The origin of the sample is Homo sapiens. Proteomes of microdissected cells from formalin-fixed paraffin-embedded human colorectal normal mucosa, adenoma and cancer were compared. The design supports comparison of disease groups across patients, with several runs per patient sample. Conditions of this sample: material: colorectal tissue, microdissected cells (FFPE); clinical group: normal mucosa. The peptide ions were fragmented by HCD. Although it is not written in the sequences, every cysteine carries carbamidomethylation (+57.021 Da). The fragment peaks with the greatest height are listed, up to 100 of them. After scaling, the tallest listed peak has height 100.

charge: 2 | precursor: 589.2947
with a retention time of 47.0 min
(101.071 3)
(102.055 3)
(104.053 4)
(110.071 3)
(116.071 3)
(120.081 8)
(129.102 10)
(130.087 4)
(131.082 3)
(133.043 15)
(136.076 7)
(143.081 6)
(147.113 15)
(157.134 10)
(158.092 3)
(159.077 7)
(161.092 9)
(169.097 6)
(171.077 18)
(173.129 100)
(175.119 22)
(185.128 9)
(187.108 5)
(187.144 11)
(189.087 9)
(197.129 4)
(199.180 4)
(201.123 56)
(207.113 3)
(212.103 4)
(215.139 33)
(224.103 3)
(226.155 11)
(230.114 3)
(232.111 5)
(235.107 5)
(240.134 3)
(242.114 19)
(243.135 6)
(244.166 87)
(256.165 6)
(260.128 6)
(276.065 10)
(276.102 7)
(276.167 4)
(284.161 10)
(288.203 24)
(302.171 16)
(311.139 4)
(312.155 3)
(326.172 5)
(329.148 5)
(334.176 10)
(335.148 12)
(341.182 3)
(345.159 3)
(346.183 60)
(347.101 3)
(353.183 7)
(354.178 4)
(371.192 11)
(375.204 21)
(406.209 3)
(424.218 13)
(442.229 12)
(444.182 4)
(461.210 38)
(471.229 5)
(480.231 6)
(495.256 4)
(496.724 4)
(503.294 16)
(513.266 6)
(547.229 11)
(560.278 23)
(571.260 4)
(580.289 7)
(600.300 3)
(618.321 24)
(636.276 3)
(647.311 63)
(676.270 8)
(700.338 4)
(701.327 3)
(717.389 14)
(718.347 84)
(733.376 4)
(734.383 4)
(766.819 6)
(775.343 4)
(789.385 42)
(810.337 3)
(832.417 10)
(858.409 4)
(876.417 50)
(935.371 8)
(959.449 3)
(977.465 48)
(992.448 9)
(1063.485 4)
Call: SLTSAASVDGNR [99%]
Chemical formula: C46H80N16O20
Monoisotopic mass: 1176.5735 Da
Error: +1.2 ppm
Protein's organism: Homo sapiens
Observed mass: 1176.575 Da
Matched peaks:
131.08	int(SA-CO)
143.08	int(AA)
158.09	y1-NH3
159.08	int(SA)
161.09	int(TS-CO)
169.10	int(SV-H2O)
171.08	int(TS-H2O)
173.13	a2
175.12	y1
187.11	int(SV)
187.14	int(LT-CO)
189.09	int(TS)
197.13	int(LT-H2O)
201.12	b2
212.10	int(SAA-H2O)
215.14	int(LT)
230.11	int(SAA)
284.16	b3-H2O
302.17	b3
346.18	y3
371.19	b4-H2O
442.23	b5-H2O
444.18	y4-NH3
461.21	y4
480.23	y10-H2O²⁺
513.27	b6-H2O
560.28	y5
580.29	p-H2O²⁺
600.30	b7-H2O
647.31	y6
700.34	y7-H2O
701.33	y7-NH3
718.35	y7
789.39	y8
858.41	y9-H2O
876.42	y9
959.45	y10-H2O
977.47	y10